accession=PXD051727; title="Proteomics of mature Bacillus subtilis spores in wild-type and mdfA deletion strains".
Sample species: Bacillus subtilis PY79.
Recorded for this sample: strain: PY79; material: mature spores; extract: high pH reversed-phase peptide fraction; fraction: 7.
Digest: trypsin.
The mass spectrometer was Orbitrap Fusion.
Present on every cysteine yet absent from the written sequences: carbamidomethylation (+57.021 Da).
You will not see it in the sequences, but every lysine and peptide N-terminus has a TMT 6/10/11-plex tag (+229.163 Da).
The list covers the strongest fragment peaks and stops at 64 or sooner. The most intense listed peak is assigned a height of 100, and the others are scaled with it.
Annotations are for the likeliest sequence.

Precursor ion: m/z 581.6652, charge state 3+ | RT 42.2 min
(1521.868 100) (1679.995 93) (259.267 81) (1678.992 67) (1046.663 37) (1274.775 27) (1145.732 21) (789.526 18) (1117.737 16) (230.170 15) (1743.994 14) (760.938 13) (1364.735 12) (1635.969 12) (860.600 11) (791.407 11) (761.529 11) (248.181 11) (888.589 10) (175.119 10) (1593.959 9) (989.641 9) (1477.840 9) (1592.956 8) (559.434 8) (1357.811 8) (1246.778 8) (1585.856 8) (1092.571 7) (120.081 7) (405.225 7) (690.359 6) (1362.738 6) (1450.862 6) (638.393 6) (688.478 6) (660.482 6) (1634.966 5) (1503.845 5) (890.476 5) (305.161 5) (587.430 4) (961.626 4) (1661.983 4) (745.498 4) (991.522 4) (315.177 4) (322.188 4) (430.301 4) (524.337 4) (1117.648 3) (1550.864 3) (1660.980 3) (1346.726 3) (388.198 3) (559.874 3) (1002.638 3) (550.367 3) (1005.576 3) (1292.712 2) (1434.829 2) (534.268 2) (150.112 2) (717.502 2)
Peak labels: 175.119 = y(1), 322.188 = y(2), 587.430 = b(1), 688.478 = b(2), 789.526 = b(3), 888.589 = b(4), 989.641 = b(5), 1046.663 = b(6), 1145.732 = b(7), 1274.775 = b(8), 305.161 = y(2)-17, 405.225 = y(3)-64, 534.268 = y(4)-64, 690.359 = y(6)-64, 791.407 = y(7)-64, 890.476 = y(8)-64, 991.522 = y(9)-64, 1092.571 = y(10)-64, 1357.811 = b(9)-64, 1550.864 = b(10)-18, 559.434 = a(1), 660.482 = a(2), 761.529 = a(3), 860.600 = a(4), 1117.737 = a(7), 1246.778 = a(8), 120.081 = imm F, 230.170 = whole tag
Candidates, best first:
1) KTTVTGVEM[Oxidation]FR	99%
Modifications: oxidation on M9 | Monoisotopic mass: 1741.9802 Da | Bond coverage: 10 of 10 | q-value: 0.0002 | Source protein: Elongation factor Tu (tuf, P33166) | Residues: 255-265 | Neutral mass: 1741.974 Da | Order taken from the database: none